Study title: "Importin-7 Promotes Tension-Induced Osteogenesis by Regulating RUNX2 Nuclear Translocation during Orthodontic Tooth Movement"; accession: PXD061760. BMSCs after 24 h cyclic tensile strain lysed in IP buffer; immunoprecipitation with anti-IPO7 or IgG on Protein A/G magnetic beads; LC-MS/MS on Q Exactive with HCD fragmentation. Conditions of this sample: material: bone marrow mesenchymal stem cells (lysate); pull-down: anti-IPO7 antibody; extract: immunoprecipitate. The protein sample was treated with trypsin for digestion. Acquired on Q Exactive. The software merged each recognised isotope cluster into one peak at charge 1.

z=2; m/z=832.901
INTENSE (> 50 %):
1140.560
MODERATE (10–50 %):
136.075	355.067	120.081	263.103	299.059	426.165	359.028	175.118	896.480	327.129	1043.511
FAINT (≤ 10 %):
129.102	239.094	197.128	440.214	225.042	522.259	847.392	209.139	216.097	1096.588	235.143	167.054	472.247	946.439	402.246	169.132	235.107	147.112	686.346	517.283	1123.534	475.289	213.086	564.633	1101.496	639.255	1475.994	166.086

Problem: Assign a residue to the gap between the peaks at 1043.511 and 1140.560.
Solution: The residue matching the gap of 97.049 is proline (P), residue mass 97.053.

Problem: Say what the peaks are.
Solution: {"175.12": "y1", "402.25": "y3", "847.39": "y7", "1043.51": "y9", "522.26": "y9^2+", "1140.56": "y10", "263.10": "b2", "426.17": "b3", "1123.53": "y10-17", "235.11": "a2", "169.13": "int VP-28", "197.13": "int VP", "216.10": "int NT", "120.08": "imm F", "136.08": "imm Y"}

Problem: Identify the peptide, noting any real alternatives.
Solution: FDYVPPVNTDDLNR
Conf.: 99%

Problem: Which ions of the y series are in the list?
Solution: y1, y3, y7, y9 and y10.

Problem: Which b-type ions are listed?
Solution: b2 and b3.

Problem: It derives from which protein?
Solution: Thrombospondin-2 (Thbs2, D4A2G6), residues 60 to 73.

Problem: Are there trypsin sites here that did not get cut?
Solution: Zero.